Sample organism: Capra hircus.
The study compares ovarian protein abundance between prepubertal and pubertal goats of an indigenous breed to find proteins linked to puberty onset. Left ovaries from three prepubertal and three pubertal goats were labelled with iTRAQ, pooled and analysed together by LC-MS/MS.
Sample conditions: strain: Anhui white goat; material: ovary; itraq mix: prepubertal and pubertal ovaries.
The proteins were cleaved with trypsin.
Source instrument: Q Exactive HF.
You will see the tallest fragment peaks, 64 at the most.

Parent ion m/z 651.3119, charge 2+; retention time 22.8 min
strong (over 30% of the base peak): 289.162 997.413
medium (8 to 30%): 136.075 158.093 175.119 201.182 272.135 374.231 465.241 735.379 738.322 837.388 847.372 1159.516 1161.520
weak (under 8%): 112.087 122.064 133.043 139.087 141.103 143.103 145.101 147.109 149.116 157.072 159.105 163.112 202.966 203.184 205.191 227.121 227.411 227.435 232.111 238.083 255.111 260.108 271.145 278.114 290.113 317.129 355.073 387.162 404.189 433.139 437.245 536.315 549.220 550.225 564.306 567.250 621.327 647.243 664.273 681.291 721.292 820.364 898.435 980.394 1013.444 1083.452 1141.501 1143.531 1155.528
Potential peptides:
- (+304.21)-C(+57.02)VGNYDNR (confident, 99%)
Observed mass: 1300.609 Da; Residues whose order the peaks leave open: none
Labelled peaks: 112.09 [R-NH3 immonium], 133.04 [C(cam) immonium], 136.08 [Y immonium], 158.09 [y(1)-NH3+], 175.12 [y(1)+], 272.14 [y(2)-NH3+], 278.11 [internal-NY], 289.16 [y(2)+], 387.16 [y(3)-NH3+], 404.19 [y(3)+], 437.25 [a(1)+], 465.24 [b(1)+], 536.32 [a(2)+], 550.23 [y(4)-NH3+], 564.31 [b(2)+], 567.25 [y(4)+], 621.33 [b(3)+], 664.27 [y(5)-NH3+], 681.29 [y(5)+], 721.29 [y(6)-NH3+], 735.38 [b(4)+], 738.32 [y(6)+], 820.36 [y(7)-NH3+], 837.39 [y(7)+], 898.44 [b(5)+]